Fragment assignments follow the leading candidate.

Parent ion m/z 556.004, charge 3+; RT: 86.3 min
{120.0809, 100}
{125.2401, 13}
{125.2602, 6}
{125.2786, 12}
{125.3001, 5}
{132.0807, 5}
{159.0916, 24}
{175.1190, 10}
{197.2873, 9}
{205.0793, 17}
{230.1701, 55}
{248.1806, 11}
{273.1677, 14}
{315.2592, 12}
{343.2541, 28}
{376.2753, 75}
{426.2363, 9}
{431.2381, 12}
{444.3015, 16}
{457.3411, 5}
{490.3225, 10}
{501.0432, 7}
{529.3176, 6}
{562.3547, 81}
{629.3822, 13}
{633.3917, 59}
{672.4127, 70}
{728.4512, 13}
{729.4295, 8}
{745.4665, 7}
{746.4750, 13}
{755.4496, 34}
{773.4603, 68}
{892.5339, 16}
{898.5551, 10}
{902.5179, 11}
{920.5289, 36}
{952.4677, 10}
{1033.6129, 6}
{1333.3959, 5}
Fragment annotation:
376.28 → y1
562.35 → y2
633.39 → y3
746.48 → y4
343.25 → b1
444.30 → b2
672.41 → b4
773.46 → b5
920.53 → b6
1033.61 → b7
273.17 → y2-NH3²⁺
755.45 → b5-H2O
902.52 → b6-H2O
315.26 → a1
745.47 → a5
892.53 → a6
120.08 → imm(F)
159.09 → imm(W)
230.17 → cleaved tag
Rank 1: [+229.1629]-ITLDTFLAWK[+229.1629] (confident, 99%)
Chemical formula: C75[13C]8H130N14[15N]2O19 | Cleavages seen: 8 of 9 | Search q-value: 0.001 | Observed mass: 1664.990 Da | Order not shown by the fragments: L3-D4

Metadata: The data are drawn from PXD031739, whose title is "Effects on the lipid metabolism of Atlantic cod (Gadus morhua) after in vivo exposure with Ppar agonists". Origin (species): Gadus morhua. The enzyme used for digestion was trypsin. The mass spectrometer used was Q Exactive, with HCD as the fragmentation method.